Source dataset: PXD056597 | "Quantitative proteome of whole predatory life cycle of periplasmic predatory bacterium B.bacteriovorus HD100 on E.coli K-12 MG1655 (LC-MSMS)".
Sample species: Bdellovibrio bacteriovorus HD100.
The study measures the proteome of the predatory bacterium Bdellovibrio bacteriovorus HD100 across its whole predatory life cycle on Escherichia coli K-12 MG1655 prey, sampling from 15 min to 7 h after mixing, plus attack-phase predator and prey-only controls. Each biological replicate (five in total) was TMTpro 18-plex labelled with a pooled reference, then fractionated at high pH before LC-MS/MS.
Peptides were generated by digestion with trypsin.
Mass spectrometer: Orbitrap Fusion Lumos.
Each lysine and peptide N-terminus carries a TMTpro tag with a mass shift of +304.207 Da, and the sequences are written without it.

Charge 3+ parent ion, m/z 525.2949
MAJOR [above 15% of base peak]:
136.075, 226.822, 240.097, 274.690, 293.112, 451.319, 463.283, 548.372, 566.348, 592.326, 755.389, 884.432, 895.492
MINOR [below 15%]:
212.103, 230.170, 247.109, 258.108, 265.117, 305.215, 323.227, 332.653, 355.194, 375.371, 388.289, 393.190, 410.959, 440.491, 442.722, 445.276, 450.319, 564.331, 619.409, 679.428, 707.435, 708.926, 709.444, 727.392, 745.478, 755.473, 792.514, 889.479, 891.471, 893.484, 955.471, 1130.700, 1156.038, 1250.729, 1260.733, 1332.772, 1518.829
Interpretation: SAEYEAAPK (firm, 99%)
Modified residues: only the fixed ones; Precursor mass error: -1.0 ppm; Backbone bonds with an ion: 7 of 8; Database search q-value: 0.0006; Order not fixed by the main ion series: S1-A2
Peaks accounted for:
- 136.08: Y immonium
- 265.12: int(EY-CO)
- 274.69: y(2)²⁺
- 293.11: int(EY)
- 305.22: intact tag
- 445.28: b(2)-H2O
- 451.32: y(1)
- 463.28: b(2)
- 548.37: y(2)
- 564.33: a(3)
- 592.33: b(3)
- 619.41: y(3)
- 727.39: a(4)
- 755.39: b(4)
- 884.43: b(5)
- 955.47: b(6)